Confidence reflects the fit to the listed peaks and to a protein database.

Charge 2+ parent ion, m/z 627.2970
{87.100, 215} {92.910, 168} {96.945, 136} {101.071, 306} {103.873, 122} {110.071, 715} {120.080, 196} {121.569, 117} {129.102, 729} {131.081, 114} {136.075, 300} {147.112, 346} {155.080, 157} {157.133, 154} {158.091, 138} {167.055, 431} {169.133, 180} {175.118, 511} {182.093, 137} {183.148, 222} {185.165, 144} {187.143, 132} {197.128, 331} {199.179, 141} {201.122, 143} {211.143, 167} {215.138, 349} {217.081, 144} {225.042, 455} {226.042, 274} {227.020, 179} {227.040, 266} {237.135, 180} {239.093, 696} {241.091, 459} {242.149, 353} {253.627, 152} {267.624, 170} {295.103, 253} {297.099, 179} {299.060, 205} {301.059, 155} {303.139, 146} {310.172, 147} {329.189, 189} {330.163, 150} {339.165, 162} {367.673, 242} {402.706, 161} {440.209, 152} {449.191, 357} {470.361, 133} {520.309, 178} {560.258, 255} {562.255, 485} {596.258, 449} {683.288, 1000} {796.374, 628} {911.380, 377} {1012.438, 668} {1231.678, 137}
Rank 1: GAITDLSFGGC[Carbamidomethyl]R
Confidence: near certain, 99%
Mods: carbamidomethylation on C11 | Molecular formula: C52H84N16O18S | Monoisotopic mass: 1252.5870 Da | Matched intensity: 29% | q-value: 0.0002 | Protein's organism: Nitrospira moscoviensis | Order taken from the database: G1-I3, T4-D5, G9-C11
Labelled peaks: a2 101.071, imm. F 120.080, y1-NH3 158.091, y1 175.118, b3 242.149, int. ITD 330.163, b5-H2O 440.209, y4 449.191, y5 596.258, y6 683.288, y7 796.374, y9 1012.438

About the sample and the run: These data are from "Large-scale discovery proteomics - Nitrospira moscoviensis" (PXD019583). Taxonomy: Nitrospira moscoviensis. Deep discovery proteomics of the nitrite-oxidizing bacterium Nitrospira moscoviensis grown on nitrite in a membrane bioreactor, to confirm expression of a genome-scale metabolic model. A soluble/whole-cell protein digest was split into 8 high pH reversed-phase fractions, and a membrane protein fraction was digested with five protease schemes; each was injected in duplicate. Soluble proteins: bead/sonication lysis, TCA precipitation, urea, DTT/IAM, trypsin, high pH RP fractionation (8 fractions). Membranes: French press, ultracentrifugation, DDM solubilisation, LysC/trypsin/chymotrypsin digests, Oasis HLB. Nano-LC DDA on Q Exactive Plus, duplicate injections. Recorded for this sample: run type: fraction series; strain: M-1; genome: NZ_CP011801.1; material: cells; medium: NOB mineral salts medium with nitrite; setting: membrane bioreactor, steady state; extract: soluble protein fraction, high pH reversed-phase fractionated; fraction: high pH fraction 5. Protein cleavage by trypsin.